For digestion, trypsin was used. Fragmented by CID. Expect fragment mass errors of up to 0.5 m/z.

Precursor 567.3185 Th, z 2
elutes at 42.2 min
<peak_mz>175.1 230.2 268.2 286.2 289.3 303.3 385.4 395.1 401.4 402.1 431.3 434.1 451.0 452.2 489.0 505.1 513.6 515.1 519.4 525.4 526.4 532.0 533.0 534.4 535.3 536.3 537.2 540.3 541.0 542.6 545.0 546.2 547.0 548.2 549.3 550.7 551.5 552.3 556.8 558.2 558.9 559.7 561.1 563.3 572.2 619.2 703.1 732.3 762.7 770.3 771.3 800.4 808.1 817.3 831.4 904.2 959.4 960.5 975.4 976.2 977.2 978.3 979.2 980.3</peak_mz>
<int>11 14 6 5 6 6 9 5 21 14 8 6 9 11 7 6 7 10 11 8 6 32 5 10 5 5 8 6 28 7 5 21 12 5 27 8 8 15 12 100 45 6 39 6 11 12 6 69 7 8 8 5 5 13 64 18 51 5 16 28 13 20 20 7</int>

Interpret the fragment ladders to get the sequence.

Given a precursor m/z of 567.3185 and a charge of 2+, the neutral mass equals 1132.622 Da.

Stepping through the y ions from the C-terminus, beginning from water plus a proton (19.018):
y1 175.1: +156.1 = R
y3 402.1: +227.0 = a mass that would fit A + R, or L/I + N, or Q + V
y4 515.1: +113.0 = L/I
y5 572.2: +57.1 = G
y7 817.3: +245.1 = a mass that would fit M + N
Delta mass, final y ion to intact peptide (MH+): 316.3 = S with the terminal +229.16

From the N-terminus, the b series, with one proton (1.007) as its origin:
b ion 619.2: +618.2 = a stretch of undetermined residues
b ion 732.3: +113.1 = L/I
b ion 831.4: +99.1 = V
b ion 959.4: +128.0 = Q
Spacing between the final b ion and MH+ minus water: 156.2 = R

Together the steps give (tmt)-S[245.1]GLVQR, with each open stretch written as its mass. L stands for leucine or isoleucine, which have the same mass.

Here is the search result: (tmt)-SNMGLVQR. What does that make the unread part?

- NM: calculated 245.083, observed 245.1
Calculated mass 1132.623 Da; observed 1132.622 Da.

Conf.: 0.99
Peak assignments:
175.1  y1
402.1  y3
515.1  y4
572.2  y5
817.3  y7
619.2  b4
732.3  b5
831.4  b6
959.4  b7
800.4  y7-NH3
289.3  a1
558.2  prec-H2O++
960.5  b7 iso1